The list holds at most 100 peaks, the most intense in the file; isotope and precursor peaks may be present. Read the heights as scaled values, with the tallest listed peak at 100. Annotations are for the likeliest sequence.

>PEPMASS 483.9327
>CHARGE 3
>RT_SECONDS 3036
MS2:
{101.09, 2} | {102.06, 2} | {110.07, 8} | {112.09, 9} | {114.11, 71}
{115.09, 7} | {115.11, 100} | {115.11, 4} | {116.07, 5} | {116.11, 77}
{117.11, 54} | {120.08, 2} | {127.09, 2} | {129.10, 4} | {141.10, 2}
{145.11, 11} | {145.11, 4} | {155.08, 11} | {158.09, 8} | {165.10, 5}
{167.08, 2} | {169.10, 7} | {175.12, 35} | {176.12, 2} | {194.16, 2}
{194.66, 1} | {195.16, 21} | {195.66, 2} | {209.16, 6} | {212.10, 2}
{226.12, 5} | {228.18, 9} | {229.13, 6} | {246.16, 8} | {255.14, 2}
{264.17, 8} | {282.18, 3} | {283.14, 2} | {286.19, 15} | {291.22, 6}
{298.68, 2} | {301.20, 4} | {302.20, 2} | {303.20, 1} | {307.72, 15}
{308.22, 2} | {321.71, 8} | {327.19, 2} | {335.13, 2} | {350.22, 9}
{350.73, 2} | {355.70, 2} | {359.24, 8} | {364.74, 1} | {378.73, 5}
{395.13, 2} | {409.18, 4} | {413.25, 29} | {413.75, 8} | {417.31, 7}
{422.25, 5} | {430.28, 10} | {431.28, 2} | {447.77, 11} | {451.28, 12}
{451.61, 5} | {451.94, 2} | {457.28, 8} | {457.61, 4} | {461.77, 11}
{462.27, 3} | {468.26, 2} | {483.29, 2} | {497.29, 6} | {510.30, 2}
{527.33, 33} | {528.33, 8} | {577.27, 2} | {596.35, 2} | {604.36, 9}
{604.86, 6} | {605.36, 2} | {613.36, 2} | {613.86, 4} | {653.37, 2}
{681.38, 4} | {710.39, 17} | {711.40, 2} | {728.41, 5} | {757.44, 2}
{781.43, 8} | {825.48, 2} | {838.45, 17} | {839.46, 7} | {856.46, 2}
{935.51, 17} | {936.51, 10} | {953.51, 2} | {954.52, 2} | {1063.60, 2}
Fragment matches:
175.12 y(1)
246.16 y(2)
359.24 y(3)
430.28 y(4)
527.33 y(5)
264.17 y(5)²⁺
417.31 b(1)
209.16 b(1)²⁺
286.19 b(3)²⁺
321.71 b(4)²⁺
350.22 b(5)²⁺
378.73 b(6)²⁺
158.09 y(1)-NH3
229.13 y(2)-NH3
510.30 y(5)-NH3
596.35 y(6)-H3PO4
298.68 y(6)-H3PO4²⁺
653.37 y(7)-H3PO4
327.19 y(7)-H3PO4²⁺
710.39 y(8)-H3PO4
355.70 y(8)-H3PO4²⁺
781.43 y(9)-H3PO4
838.45 y(10)-H3PO4
935.51 y(11)-H3PO4
468.26 y(11)-H3PO4²⁺
825.48 b(7)-H3PO4
461.77 b(8)-H3PO4²⁺
497.29 b(9)-H3PO4²⁺
451.28 parent-H3PO4³⁺
127.09 internal-PG-CO
141.10 internal-PA-CO
155.08 internal-PG
169.10 internal-PA
226.12 internal-PGA
282.18 internal-PAL
283.14 internal-PGAG
112.09 immonium R-NH3
145.11 intact tag
114.11 reporter
115.11 reporter
115.11 reporter
116.11 reporter
117.11 reporter
176.12 y(1) isotope
350.73 b(5)²⁺ isotope
431.28 y(4) isotope
451.61 parent-H3PO4³⁺ isotope
451.94 parent-H3PO4³⁺ 2nd isotope
462.27 b(8)-H3PO4²⁺ isotope
528.33 y(5) isotope
711.40 y(8)-H3PO4 isotope
839.46 y(10)-H3PO4 isotope
936.51 y(11)-H3PO4 isotope
Rank 1: [iTRAQ4plex]-K[iTRAQ4plex]PGAGGS[Phospho]PALAR (confidence 0.99)
Modifications: an iTRAQ 4-plex tag on the N-terminus, an iTRAQ 4-plex tag on K1 and phosphorylation on S7; Explained intensity: 74%; Bonds covered: 10 of 11; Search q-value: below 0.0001; Neutral mass: 1448.776 Da; Residues whose order the peaks leave open: P2-G3

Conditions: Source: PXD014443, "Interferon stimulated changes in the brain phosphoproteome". Species: Mus musculus. Experimental condition: material: primary astrocytes; extract: singly phosphorylated peptides; fraction: 2. Enzyme: trypsin. The data come from Q Exactive.